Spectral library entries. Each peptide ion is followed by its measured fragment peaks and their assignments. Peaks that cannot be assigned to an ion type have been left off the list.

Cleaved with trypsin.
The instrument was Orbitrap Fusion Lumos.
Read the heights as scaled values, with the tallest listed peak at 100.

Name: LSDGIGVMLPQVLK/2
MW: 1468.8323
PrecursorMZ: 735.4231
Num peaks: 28
129.101 5 y1-H2O
143.118 7 internal GI-CO
147.113 6 y1
171.111 4 internal GI
173.128 9 a2
183.111 4 b2-H2O
201.123 8 b2
226.118 20 internal PQ
260.087 15 internal SDG
260.196 6 y2
286.139 7 internal DGI
288.138 8 internal GVM
298.138 7 b3-H2O
316.148 4 b3
325.186 31 internal PQV
343.159 7 internal DGIG
345.176 14 a4
355.158 7 b4-H2O
359.264 10 y3
373.171 31 b4
401.218 4 internal IGVM
438.269 17 internal LPQV
584.375 100 y5
697.461 19 y6
828.497 44 y7
927.565 13 y8
984.589 99 y9
1097.673 7 y10
Probability correct: 99%

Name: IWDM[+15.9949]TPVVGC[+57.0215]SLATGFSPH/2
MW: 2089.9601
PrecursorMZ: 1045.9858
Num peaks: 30
110.071 16 immonium H
120.081 12 immonium F
156.077 53 y1
159.091 18 immonium W
169.133 15 internal PV-CO
197.128 19 internal PV
235.119 35 y2-H2O
253.129 100 y2
263.070 33 internal DM[+15.9949]
272.175 25 a2
296.197 19 internal PVV
300.171 26 b2
302.114 13 internal WD
340.162 25 y3
346.106 23 internal DM[+15.9949]T-H2O
364.117 31 internal DM[+15.9949]T
415.196 48 b3
449.149 19 internal WDM[+15.9949]
544.251 31 y5
550.195 16 internal WDM[+15.9949]T
645.294 59 y6
663.276 11 b5
716.338 32 y7
829.420 13 y8
916.458 13 y9
1076.482 13 y10
1115.497 14 y11-H2O
1133.495 74 y11
1232.565 40 y12
1428.695 73 y14
Probability correct: 99%

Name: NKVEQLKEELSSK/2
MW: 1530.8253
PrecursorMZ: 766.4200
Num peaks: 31
129.102 41 y1-H2O
147.113 11 y1
216.134 5 y2-H2O
225.135 7 b2-H2O
226.118 27 b2-NH3
234.144 14 y2
243.144 30 b2
321.176 17 y3
324.201 10 b3-H2O
325.186 6 b3-NH3
342.213 32 b3
357.177 7 internal VEQ
434.257 10 y4
471.259 10 b4
563.301 11 y5
645.356 4 y11^2
645.851 5 y11^2+i
674.335 6 y6-H2O
692.346 19 y6
712.400 6 b6
757.908 15 prec-NH3^2
820.438 23 y7
933.523 22 y8
1044.554 13 y9-NH3
1061.579 9 y9
1172.615 10 y10-H2O
1190.627 56 y10
1211.660 6 b10
1289.693 40 y11
1417.784 15 y12
1531.829 100 prec
Probability correct: 99%

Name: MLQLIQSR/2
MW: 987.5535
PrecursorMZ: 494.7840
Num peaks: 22
101.071 16 immonium Q
104.053 15 immonium M
175.118 8 y1
214.155 4 internal LQ-CO
217.137 78 a2
242.150 14 internal LQ
245.131 14 b2
252.152 2 y4^2
262.151 11 y2
355.234 6 internal LQL
372.199 2 y3-H2O
373.188 22 b3
390.209 25 y3
486.271 5 b4
503.293 47 y4
599.352 2 b5
616.377 72 y5
726.424 36 y6-H2O
727.410 23 b6
744.435 100 y6
840.491 2 y7-NH3
857.519 20 y7
Probability correct: 99%

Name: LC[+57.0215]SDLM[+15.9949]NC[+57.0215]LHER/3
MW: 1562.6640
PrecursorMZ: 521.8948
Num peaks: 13
175.119 89 y1
274.121 28 b2
304.160 60 y2
441.219 84 y3
544.753 31 y8^2
554.305 40 y4
714.333 33 y5
828.370 100 y6
911.415 37 y7-CH4SO
975.411 41 y7
1203.518 30 y9
1226.556 61 y10-CH4SO
1290.558 89 y10
Probability correct: 99%

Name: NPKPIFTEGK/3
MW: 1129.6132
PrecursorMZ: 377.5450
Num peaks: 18
120.081 65 immonium F
129.102 65 y1-H2O
130.086 32 y1-NH3
147.113 100 y1
187.108 6 y2-NH3
195.076 10 b2-NH3
204.135 31 y2
226.155 9 internal PK
315.166 19 y3-H2O
322.187 9 b3-H2O
323.168 9 b3-NH3
333.177 9 y3
434.223 31 y4
550.336 9 b5
563.283 10 y5-H2O
581.291 16 y5
773.415 7 y7-H2O
791.428 12 y7
Probability correct: 99%